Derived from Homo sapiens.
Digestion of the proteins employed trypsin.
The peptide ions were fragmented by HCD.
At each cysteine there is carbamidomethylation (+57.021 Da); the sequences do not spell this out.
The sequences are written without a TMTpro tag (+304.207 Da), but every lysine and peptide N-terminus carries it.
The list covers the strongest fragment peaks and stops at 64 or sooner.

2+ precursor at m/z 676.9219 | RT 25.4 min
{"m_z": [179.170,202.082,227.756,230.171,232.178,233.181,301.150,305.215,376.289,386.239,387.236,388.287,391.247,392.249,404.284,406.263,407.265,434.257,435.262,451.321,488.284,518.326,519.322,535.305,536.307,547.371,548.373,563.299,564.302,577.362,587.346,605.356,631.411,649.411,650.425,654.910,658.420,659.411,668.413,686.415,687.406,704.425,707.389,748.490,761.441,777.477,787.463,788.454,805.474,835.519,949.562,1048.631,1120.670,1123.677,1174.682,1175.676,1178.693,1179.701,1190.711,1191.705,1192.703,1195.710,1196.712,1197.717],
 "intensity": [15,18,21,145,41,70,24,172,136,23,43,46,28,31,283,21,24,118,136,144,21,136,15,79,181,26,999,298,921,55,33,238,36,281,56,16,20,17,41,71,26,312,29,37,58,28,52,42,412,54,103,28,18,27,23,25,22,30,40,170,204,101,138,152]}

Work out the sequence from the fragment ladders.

Charge 2+ and m/z 676.9219 put the neutral mass of the precursor at 1351.829 Da.

Start at 19.018 (water plus a proton) and follow the y series from the C-terminus:
y1 451.321: +432.303 = K(+304.21)
y2 548.373: +97.052 = P
y4 748.490: +200.117 = a gap, perhaps L/I + S, or T + V
y5 835.519: +87.029 = S
y6 949.562: +114.043 = N
From the end of the y ladder to the whole peptide (MH+): 403.27 = V with the terminal +304.21

b series read N-terminus first; origin at a proton (1.007):
b1 404.284: +403.277 = V with the terminal +304.21
b2 518.326: +114.042 = N
b3 605.356: +87.030 = S
b4 704.425: +99.069 = V
b5 805.474: +101.049 = T
What is left from the last b ion to MH+ less water: 529.35 = a gap, perhaps K(+304.21) + P

The spectrum matches VNSVTPK, whose calculated mass is 1351.832 Da.

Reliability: 99%
Explained peaks: 451.321 [y1], 548.373 [y2], 748.490 [y4], 835.519 [y5], 949.562 [y6], 404.284 [b1], 518.326 [b2], 605.356 [b3], 704.425 [b4], 805.474 [b5], 631.411 [y3-H2O], 587.346 [b3-H2O], 686.415 [b4-H2O], 687.406 [b4-NH3], 787.463 [b5-H2O], 788.454 [b5-NH3], 376.289 [a1], 577.362 [a3], 777.477 [a5], 668.413 [parent-NH3 2+], 202.082 [NS internal], 301.150 [NSV internal], 305.215 [tag ion]